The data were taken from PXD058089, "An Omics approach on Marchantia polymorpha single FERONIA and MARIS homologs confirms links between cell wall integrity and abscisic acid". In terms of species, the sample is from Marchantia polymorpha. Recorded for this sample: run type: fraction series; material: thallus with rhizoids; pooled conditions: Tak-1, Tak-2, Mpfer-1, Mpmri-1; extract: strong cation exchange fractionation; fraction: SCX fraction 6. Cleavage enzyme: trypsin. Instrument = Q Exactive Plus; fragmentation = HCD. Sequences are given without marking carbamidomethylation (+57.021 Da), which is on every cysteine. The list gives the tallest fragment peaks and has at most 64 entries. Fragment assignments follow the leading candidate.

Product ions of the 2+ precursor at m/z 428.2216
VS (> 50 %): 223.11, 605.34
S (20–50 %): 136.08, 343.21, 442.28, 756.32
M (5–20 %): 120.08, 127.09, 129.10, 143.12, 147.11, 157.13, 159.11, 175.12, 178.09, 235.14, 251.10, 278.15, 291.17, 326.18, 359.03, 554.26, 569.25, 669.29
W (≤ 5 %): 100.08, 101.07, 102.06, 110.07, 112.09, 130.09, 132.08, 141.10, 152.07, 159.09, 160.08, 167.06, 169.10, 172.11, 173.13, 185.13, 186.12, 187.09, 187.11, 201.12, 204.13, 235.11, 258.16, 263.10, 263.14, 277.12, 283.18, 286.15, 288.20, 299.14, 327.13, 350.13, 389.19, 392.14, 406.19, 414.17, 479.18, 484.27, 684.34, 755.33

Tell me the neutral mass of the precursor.
A neutral mass of 854.429 Da follows from (m/z − 1.00728) × 2.

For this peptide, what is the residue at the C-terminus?
Arginine, written R.

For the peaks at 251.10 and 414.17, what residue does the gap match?
Observed difference: 163.07. Matching residue: tyrosine (Y). Residue mass: 163.06.

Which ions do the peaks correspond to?
112.09 R-NH3 immonium | 136.08 Y immonium | 141.10 PA-CO internal | 169.10 PA internal | 175.12 y(1) | 223.11 a(2) | 235.14 YV-CO internal | 251.10 b(2) | 263.14 YV internal | 299.14 YY-CO internal | 326.18 y(3)-NH3 | 327.13 YY internal | 343.21 y(3) | 414.17 b(3) | 442.28 y(4) | 605.34 y(5)

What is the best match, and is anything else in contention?
SYYVPAR, probability 95%

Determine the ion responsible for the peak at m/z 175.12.
m/z 175.12, ion y(1), the last residue (R), charge 1+.

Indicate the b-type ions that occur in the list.
b2 and b3.

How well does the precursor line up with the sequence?
The calculated m/z is 428.2216, so the error is 0.0 ppm.

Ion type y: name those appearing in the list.
y1, y3, y4 and y5.